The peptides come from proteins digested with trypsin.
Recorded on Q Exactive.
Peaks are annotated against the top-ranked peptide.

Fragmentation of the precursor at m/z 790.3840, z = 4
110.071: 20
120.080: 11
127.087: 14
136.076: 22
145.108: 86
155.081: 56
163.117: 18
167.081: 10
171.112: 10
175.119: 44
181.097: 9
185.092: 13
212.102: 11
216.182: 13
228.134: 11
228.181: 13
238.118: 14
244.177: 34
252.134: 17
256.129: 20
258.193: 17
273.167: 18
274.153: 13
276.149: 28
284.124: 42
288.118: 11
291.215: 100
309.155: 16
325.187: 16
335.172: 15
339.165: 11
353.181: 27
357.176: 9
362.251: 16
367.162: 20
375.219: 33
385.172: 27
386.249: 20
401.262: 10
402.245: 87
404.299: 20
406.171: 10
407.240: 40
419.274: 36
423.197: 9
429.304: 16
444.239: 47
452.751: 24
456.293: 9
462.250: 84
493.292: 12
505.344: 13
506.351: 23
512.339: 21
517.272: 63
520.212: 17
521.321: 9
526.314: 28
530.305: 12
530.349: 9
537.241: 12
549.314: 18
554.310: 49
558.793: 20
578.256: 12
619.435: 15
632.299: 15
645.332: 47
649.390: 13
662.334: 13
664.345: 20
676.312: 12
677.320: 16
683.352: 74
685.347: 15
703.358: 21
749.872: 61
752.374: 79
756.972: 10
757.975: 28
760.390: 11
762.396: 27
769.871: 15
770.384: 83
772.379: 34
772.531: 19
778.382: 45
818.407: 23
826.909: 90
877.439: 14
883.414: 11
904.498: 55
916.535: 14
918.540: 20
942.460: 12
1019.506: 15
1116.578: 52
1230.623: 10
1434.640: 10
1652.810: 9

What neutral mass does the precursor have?
That works out to 3157.507 Da: (m/z − 1.00728) × 4.

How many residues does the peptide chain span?
Number of residues: 27.

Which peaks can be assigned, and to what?
y1 at 175.12, y3 at 402.25, y4 at 517.27, y5 at 632.30, y6 at 904.50, y6++ at 452.75, y8 at 1116.58, y8++ at 558.79, y9 at 1230.62, y12++ at 749.87, y13++ at 778.38, y14 at 1652.81, y14++ at 826.91, y15++ at 877.44, b1 at 244.18, b2 at 407.24, b3 at 554.31, b4 at 683.35, b5 at 770.38, y6-NH3++ at 444.24, y13-NH3++ at 769.87, b5-H2O at 752.37, a1 at 216.18, a3 at 526.31, internal PG-CO at 127.09, internal PG at 155.08, internal SP-H2O at 167.08, internal SP at 185.09, internal NP at 212.10, internal QV at 228.13, internal PGT-H2O at 238.12, internal PPG at 252.13, internal PGT at 256.13, internal PGE at 284.12, internal GET at 288.12, internal PGPG at 309.16, internal SPPG at 339.17, internal PPGT at 353.18, internal TPGE at 385.17, internal PGPGN at 423.20, internal PGPGNN at 537.24, F immonium at 120.08, Y immonium at 136.08, cleaved tag at 145.11

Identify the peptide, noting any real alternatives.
{"(+144.10)-VYFESPPGTPGETPGPGNNPDK(+144.10)DDQVR": "99%"}

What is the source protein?
Protein phosphatase 1 regulatory subunit 14 (Ppp1r14bl, Q14BX6), residues 28 to 54.

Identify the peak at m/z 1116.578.
m/z 1116.578 represents y8, namely the last 8 residues (PDKDDQVR), charge 1+.

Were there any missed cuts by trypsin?
n = 1; after K22.

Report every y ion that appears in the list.
y1, y3, y4, y5, y6, y8, y9, y12, y13, y14 and y15.